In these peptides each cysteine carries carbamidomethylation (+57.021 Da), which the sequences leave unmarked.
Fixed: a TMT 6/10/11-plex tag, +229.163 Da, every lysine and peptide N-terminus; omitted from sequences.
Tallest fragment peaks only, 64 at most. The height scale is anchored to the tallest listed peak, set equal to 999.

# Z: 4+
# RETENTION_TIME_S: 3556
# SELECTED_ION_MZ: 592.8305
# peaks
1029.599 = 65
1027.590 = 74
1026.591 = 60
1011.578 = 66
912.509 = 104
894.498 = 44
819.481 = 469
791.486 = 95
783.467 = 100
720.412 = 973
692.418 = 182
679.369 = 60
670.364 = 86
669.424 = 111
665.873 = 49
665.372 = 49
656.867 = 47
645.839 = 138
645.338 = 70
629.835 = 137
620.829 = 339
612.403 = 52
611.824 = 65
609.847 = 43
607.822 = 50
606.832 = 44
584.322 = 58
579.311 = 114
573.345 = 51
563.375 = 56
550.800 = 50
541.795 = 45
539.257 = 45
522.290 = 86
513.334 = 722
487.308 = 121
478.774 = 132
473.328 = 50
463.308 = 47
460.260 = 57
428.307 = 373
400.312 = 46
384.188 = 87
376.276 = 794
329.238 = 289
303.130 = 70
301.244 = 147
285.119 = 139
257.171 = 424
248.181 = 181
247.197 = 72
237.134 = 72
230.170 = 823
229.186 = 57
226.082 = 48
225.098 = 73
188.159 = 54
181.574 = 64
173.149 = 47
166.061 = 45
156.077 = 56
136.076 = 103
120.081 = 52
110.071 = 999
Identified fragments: 376.276 y1 | 513.334 y2 | 257.171 y2²⁺ | 612.403 y3 | 669.424 y4 | 783.467 y5 | 912.509 y6 | 1011.578 y7 | 329.238 b1 | 428.307 b2 | 720.412 b4 | 819.481 b5 | 478.774 b6²⁺ | 522.290 b7²⁺ | 550.800 b8²⁺ | 579.311 b9²⁺ | 629.835 b10²⁺ | 679.369 b11²⁺ | 894.498 y6-H2O | 541.795 b8-H2O²⁺ | 620.829 b10-H2O²⁺ | 670.364 b11-H2O²⁺ | 301.244 a1 | 400.312 a2 | 563.375 a3 | 692.418 a4 | 791.486 a5 | 225.098 int HS | 237.134 int VH | 303.130 int SGGT | 110.071 immonium H | 136.076 immonium Y | 230.170 tag ion
Shortlist:
#1 VVYEVHSGGTVVENGVHK [firm, 99%]
Matched intensity: 80%
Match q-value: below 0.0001
Protein match: Isoform 7 of PALM2-AKAP2 fusion protein (Pakap, O54931-7)
Protein positions: 176-193
Taxon: Mus musculus
Measured neutral mass: 2367.293 Da

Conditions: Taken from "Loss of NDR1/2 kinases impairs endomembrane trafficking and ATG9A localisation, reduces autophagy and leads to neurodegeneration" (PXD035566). Organism of origin: Mus musculus. Sample conditions: strain: C57BL/6J background; material: hippocampus; time: postnatal day 20; extract: total proteome (phospho-enrichment flow-through), high-pH reversed-phase fraction; tmt mix: 5 control and 5 Ndr1/2 double knockout hippocampi; fraction: high-pH fraction 4. Peptides were generated by digestion with trypsin. Peptides were fragmented with HCD and the spectra were recorded on Orbitrap Eclipse.